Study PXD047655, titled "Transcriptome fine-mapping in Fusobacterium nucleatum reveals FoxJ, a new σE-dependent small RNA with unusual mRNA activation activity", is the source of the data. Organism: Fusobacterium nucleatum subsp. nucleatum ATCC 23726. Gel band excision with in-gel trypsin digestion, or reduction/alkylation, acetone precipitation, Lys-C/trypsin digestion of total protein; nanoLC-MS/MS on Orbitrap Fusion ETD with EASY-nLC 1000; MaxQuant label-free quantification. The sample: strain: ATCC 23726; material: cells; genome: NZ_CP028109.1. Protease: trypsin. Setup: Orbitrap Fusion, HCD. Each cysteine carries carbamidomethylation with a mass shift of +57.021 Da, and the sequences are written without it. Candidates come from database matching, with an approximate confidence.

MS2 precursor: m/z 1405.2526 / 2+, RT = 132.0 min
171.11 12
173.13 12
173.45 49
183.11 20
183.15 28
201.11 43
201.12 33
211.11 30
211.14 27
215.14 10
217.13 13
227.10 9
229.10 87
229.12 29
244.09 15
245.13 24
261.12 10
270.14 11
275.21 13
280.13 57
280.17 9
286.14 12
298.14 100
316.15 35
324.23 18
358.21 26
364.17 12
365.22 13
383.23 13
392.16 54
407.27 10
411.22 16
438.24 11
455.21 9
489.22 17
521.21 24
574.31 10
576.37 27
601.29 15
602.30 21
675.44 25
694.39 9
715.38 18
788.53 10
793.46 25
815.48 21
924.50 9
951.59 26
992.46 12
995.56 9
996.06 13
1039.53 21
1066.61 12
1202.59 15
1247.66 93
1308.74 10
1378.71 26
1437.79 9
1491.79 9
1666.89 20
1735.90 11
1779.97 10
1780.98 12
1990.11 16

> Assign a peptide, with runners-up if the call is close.
EVSIPMYPILTQEELDYIVSTIKK
Probability correct: 0.99
Other possibilities: nothing close

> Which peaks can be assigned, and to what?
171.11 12 unknown
173.13 12 unknown
173.45 49 unknown
183.11 20 unknown
183.15 28 unknown
201.11 43 unknown
201.12 33 a2
211.11 30 b2-H2O
211.14 27 unknown
215.14 10 unknown
217.13 13 unknown
227.10 9 unknown
229.10 87 unknown
229.12 29 b2
244.09 15 unknown
245.13 24 unknown
261.12 10 unknown
270.14 11 unknown
275.21 13 y2
280.13 57 unknown
280.17 9 unknown
286.14 12 unknown
298.14 100 b3-H2O
316.15 35 b3
324.23 18 internal PIL
358.21 26 unknown
364.17 12 unknown
365.22 13 unknown
383.23 13 unknown
392.16 54 internal PMY
407.27 10 unknown
411.22 16 b4-H2O
438.24 11 unknown
455.21 9 unknown
489.22 17 internal PMYP
521.21 24 unknown
574.31 10 unknown
576.37 27 y5
601.29 15 unknown
602.30 21 internal PMYPI
675.44 25 y6
694.39 9 unknown
715.38 18 internal PMYPIL
788.53 10 y7
793.46 25 unknown
815.48 21 unknown
924.50 9 unknown
951.59 26 y8
992.46 12 unknown
995.56 9 y17++
996.06 13 y17++ isotope
1039.53 21 unknown
1066.61 12 y9
1202.59 15 unknown
1247.66 93 unknown
1308.74 10 y11
1378.71 26 unknown
1437.79 9 y12
1491.79 9 unknown
1666.89 20 y14
1735.90 11 unknown
1779.97 10 y15
1780.98 12 y15 isotope
1990.11 16 y17